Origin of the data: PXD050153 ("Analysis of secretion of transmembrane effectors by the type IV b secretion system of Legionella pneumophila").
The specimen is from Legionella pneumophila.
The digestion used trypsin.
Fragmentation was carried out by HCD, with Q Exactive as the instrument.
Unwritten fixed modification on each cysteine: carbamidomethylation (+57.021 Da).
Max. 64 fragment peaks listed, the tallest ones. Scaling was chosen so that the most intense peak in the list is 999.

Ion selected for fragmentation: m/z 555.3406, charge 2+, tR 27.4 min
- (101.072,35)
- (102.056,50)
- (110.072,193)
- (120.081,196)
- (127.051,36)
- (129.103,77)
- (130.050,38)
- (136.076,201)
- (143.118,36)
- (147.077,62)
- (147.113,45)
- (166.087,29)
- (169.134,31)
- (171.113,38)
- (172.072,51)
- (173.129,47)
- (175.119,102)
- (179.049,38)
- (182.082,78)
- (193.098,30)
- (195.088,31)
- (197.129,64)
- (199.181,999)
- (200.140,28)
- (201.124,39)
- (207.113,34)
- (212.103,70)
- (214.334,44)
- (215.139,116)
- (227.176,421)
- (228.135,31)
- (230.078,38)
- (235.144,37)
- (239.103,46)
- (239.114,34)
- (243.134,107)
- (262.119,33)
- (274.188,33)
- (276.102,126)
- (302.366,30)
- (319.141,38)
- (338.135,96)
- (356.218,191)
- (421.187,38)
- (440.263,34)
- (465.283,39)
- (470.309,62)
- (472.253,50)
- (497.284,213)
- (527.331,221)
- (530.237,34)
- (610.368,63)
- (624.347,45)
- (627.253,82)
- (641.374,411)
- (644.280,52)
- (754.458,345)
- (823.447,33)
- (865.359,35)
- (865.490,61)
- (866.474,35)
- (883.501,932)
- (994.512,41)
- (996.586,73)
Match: IIEINGPVVR
Confidence: 0.99
Elemental formula: C50H88N14O14 | Mass error: +5.6 ppm | Intensity explained: 63% | Backbone bonds with an ion: 8 of 9 | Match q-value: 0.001 | Precursor neutral mass: 1108.667 Da
Peak annotations: y1 (175.119), y2 (274.188), y4 (470.309), y5 (527.331), y6 (641.374), y7 (754.458), y8 (883.501), y9 (996.586), b2 (227.176), b3 (356.218), y6-NH3 (624.347), y8-H2O (865.490), y8-NH3 (866.474), a2 (199.181), internal PV-CO (169.134), internal NG (172.072), internal PV (197.129), internal IN-CO (200.140), internal IE-CO (215.139), internal IN (228.135), internal IE (243.134), immonium E (102.056)